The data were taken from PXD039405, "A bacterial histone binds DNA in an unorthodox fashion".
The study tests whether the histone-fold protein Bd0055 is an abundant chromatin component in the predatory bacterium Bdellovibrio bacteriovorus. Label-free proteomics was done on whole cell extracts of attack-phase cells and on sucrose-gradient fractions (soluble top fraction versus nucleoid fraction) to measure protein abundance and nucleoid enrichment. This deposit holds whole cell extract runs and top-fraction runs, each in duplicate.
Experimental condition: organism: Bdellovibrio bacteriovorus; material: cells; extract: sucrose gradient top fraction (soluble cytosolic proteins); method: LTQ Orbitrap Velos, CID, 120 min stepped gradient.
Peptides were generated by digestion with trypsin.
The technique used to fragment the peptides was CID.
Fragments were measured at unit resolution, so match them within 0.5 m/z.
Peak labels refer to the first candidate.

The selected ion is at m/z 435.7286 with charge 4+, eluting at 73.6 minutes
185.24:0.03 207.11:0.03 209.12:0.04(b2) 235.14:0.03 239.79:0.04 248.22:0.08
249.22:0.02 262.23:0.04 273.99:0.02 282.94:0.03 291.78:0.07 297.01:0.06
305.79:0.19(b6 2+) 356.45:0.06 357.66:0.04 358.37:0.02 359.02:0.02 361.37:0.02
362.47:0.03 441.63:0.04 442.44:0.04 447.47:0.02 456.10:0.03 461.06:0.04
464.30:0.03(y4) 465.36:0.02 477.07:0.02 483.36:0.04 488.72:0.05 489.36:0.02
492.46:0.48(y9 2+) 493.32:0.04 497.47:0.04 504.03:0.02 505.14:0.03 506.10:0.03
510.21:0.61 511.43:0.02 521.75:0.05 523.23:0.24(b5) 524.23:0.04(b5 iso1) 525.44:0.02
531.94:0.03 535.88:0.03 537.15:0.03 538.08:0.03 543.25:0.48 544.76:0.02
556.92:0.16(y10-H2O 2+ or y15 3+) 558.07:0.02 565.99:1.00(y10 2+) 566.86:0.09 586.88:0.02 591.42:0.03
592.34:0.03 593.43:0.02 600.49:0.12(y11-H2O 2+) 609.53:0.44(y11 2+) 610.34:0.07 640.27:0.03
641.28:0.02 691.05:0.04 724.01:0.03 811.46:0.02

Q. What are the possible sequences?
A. {"AHTNVSFTAPHLMVSK": "99%"}

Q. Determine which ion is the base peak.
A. The peak at m/z 565.99 is the ion y10 2+, which here means the last 10 residues (FTAPHLMVSK), charge 2+.